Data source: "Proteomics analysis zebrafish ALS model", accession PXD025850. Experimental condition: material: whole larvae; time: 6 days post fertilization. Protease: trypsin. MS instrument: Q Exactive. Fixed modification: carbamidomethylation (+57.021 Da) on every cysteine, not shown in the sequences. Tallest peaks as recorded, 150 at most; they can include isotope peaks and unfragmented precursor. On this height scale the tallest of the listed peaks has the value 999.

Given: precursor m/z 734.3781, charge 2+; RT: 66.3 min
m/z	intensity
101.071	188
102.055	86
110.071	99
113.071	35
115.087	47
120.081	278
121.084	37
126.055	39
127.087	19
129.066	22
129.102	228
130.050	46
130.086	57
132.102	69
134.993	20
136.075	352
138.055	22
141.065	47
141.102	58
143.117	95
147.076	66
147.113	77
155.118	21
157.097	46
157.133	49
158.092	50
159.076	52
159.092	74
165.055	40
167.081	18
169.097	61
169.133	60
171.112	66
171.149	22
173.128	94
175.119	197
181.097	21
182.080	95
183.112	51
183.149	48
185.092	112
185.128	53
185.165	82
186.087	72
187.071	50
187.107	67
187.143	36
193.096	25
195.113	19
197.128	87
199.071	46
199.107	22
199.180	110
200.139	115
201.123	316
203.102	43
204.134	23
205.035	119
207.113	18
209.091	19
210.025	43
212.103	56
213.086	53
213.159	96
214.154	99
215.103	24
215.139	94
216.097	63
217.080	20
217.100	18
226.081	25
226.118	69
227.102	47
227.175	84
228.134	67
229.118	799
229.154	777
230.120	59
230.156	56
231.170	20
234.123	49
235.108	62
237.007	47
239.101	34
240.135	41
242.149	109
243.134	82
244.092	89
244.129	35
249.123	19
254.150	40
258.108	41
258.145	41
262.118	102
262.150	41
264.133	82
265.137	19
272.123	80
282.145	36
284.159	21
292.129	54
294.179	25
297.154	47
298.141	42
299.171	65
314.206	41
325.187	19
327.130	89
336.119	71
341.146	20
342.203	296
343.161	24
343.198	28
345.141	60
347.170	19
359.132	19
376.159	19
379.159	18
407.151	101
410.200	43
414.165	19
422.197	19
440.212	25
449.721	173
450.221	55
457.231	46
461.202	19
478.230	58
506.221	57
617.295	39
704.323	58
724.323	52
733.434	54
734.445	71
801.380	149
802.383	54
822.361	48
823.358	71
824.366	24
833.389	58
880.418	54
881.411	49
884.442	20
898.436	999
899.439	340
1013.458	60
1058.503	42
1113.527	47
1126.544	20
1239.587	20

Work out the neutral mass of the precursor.
1466.742 Da, where the mass equals 2 times (m/z − 1.00728).

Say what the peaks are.
175.12: y1, 347.17: y3, 617.30: y7, 704.32: y8, 801.38: y9, 898.44: y10, 449.72: y10^2+, 1013.46: y11, 1126.54: y12, 229.12: b2, 342.20: b3, 158.09: y1-NH3, 880.42: y10-H2O, 201.12: a2, 314.21: a3, 216.10: internal SGA, 244.09: internal AGD, 264.13: internal PPS-H2O, 282.15: internal PPS, 410.20: internal PPSGA, 102.06: immonium E, 217.10: internal SGA M+1, 230.12: b2 M+1, 265.14: internal PPS-H2O M+1, 450.22: y10^2+ M+1, 802.38: y9 M+1, 899.44: y10 M+1

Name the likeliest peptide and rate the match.
VEILDPPSGAAAGDR - near certain

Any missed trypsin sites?
No, none.